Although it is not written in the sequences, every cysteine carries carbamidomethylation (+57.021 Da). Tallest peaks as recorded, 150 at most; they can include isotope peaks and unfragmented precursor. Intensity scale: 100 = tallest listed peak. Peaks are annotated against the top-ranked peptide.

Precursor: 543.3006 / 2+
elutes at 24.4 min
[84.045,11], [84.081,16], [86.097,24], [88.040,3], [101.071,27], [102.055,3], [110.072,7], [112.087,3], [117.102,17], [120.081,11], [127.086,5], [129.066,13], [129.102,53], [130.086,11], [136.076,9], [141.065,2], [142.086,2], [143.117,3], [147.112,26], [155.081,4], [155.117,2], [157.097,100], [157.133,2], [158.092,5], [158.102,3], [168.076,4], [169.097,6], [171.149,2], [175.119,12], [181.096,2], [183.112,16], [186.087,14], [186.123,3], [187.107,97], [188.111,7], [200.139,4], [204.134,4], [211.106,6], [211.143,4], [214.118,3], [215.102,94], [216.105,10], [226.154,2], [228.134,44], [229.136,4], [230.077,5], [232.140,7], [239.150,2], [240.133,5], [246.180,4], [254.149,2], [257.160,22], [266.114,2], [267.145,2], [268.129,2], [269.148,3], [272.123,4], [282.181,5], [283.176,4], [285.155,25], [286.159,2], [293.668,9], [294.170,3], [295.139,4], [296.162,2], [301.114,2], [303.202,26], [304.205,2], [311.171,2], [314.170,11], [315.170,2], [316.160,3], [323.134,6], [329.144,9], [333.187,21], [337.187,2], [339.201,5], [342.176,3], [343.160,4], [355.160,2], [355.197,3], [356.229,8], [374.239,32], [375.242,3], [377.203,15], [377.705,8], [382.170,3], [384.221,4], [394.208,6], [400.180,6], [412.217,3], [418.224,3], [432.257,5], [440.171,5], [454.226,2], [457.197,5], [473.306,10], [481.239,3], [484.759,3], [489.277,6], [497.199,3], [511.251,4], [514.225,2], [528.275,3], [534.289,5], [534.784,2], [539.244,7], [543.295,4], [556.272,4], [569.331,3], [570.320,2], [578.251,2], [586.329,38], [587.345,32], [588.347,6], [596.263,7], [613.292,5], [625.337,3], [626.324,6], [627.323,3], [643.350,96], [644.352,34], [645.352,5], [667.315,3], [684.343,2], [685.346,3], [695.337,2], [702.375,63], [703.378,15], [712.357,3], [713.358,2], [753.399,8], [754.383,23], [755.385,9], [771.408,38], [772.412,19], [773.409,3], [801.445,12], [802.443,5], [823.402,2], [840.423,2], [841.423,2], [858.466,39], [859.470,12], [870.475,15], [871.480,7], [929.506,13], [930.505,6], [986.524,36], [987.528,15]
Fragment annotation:
| m/z | ion |
|---|---|
| 84.081 | immonium K-NH3 |
| 88.040 | immonium D |
| 129.102 | a2 |
| 130.086 | y1-NH3 |
| 147.112 | y1 |
| 157.097 | b2 |
| 158.102 | b2 13C |
| 186.087 | int GAG |
| 200.139 | a3 |
| 228.134 | b3 |
| 229.136 | b3 13C |
| 246.180 | y2 |
| 257.160 | a4 |
| 267.145 | b4-H2O |
| 272.123 | int GVD |
| 285.155 | b4 |
| 286.159 | b4 13C |
| 303.202 | y3 |
| 304.205 | y3 13C |
| 329.144 | int VDN |
| 342.176 | int NVAG |
| 343.160 | int AGVD |
| 356.229 | y4-H2O |
| 374.239 | y4 |
| 375.242 | y4 13C |
| 384.221 | b5 |
| 400.180 | int DNVA |
| 473.306 | y5 |
| 481.239 | b6-H2O |
| 484.759 | y11-H2O^2 |
| 534.289 | precursor-H2O^2 |
| 534.784 | precursor-NH3^2 |
| 570.320 | y6-NH3 |
| 587.345 | y6 |
| 588.347 | y6 13C |
| 596.263 | b7-NH3 |
| 613.292 | b7 |
| 685.346 | y7-NH3 |
| 695.337 | b8-NH3 |
| 702.375 | y7 |
| 703.378 | y7 13C |
| 712.357 | b8 |
| 713.358 | b8 13C |
| 801.445 | y8 |
| 802.443 | y8 13C |
| 840.423 | b10 |
| 841.423 | b10 13C |
| 858.466 | y9 |
| 859.470 | y9 13C |
| 929.506 | y10 |
| 930.505 | y10 13C |
| 986.524 | y11 |
| 987.528 | y11 13C |
Hits:
- VGAGVDNVAGVK: confident
Mods: none | Formula: C46H80N14O16 | Calculated monoisotopic mass: 1084.5877 Da | Error: -0.9 ppm | Cleavages seen: 11 of 11 | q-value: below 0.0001 | Precursor neutral mass: 1084.587 Da

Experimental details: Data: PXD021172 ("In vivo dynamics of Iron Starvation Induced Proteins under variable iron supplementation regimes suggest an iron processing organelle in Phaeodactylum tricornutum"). The material is from Phaeodactylum tricornutum. Sample conditions: material: cells. Protein cleavage by trypsin. Source instrument: Q Exactive Plus.